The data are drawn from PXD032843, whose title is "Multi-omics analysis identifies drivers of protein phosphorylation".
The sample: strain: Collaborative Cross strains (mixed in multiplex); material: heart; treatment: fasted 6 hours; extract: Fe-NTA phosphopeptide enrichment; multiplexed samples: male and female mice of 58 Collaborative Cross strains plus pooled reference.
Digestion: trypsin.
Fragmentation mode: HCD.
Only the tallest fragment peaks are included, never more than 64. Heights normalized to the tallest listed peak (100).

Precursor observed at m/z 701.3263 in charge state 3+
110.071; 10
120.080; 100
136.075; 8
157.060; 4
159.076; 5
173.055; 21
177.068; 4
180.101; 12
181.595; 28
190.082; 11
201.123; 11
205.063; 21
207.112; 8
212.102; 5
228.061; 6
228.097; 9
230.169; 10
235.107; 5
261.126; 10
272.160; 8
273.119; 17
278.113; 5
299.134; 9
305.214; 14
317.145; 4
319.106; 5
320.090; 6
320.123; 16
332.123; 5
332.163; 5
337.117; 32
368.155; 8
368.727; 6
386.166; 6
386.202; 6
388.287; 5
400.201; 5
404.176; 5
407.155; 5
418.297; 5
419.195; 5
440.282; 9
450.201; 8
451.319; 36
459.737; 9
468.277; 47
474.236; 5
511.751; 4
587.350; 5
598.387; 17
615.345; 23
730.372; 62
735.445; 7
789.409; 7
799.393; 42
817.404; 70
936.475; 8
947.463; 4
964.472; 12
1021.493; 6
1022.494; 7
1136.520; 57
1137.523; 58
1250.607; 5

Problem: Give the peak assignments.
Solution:
- immonium F, 120.080
- b4, 817.404
- b3, 730.372
- b7+i, 1137.523
- b7, 1136.520
- b1, 468.277
- b4-H2O, 799.393
- y3, 337.117
- b2, 615.345
- int M(+15.99)G, 205.063
- y2-NH3, 173.055
- y3-CH4SO, 273.119
- int FGD, 320.123
- tag ion, 305.214
- b5, 964.472
- int LS, 201.123
- y2, 190.082
- int IM(+15.99), 261.126
- a1, 440.282
- int SAI, 272.160
- int SF-CO, 207.112
- immonium Y, 136.075
- a5, 936.475
- y4, 450.201
- a4, 789.409
- b6+i, 1022.494
- y3-NH3, 320.090
- b6, 1021.493
- y4-CH4SO, 386.202
- int SF, 235.107
- a2, 587.350
- int SAIM(+15.99), 419.195
- int DSFG, 407.155
- int AIM(+15.99), 332.163
- y3-H2O, 319.106
- int SA, 159.076
- int M(+15.99)G-CO, 177.068
- int SASA, 317.145

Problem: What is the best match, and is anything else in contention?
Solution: (+304.21)-YFDSFGDLSSASAIM(+15.99)GN 99%

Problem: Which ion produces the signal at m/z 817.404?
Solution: The peak at m/z 817.404 is assigned to b4, which represents the first 4 residues (YFDS), charge 1+.

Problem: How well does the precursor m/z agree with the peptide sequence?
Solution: Calc. m/z 701.3284, error -3.0 ppm.

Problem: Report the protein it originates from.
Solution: Hemoglobin subunit beta-2 (Hbb-b2, P02089), residues 42 to 58 (other genes whose proteins hold it: 5).

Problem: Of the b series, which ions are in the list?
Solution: b1, b2, b3, b4, b5, b6 and b7.